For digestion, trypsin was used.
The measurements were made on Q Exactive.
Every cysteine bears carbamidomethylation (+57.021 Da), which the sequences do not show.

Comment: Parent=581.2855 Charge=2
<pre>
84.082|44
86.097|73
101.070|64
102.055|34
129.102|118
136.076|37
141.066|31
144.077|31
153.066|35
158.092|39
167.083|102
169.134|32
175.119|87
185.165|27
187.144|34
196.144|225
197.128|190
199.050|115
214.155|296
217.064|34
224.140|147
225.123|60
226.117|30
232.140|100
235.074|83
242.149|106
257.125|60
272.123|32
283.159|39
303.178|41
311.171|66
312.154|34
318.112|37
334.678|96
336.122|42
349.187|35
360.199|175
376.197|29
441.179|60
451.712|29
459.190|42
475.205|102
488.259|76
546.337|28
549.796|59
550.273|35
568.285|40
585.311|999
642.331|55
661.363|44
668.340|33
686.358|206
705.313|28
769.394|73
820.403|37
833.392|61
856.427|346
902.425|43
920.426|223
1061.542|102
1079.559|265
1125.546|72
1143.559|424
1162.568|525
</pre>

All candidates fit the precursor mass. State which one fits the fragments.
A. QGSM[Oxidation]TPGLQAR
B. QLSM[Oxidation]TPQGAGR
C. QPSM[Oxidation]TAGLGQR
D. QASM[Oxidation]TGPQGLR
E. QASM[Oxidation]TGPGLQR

B, which is QLSM[Oxidation]TPQGAGR. For the b and y ions, the match counts are 1 for A, 10 for B, 4 for C, 1 for D and 2 for E.

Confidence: secure
Peak annotations: [(585.31, "y(6)"), (856.43, "y(9)-CH4SO"), (214.16, "a(2)"), (920.43, "y(9)"), (686.36, "y(7)"), (360.20, "y(4)"), (224.14, "b(2)-H2O"), (242.15, "b(2)"), (232.14, "y(2)"), (334.68, "y(7)-H2O++"), (175.12, "y(1)"), (235.07, "SM[Oxidation] internal"), (488.26, "y(5)"), (769.39, "y(8)-CH4SO"), (86.10, "L/I immonium"), (311.17, "b(3)-H2O"), (101.07, "a(1)"), (833.39, "y(8)"), (257.13, "QGA internal"), (225.12, "b(2)-NH3"), (336.12, "SM[Oxidation]T internal"), (459.19, "b(4)-NH3"), (303.18, "y(3)"), (568.29, "y(6)-NH3"), (158.09, "y(1)-NH3"), (318.11, "SM[Oxidation]T-H2O internal"), (217.06, "SM[Oxidation]-H2O internal"), (312.15, "b(3)-NH3"), (226.12, "PQ internal"), (451.71, "y(9)-H2O++")]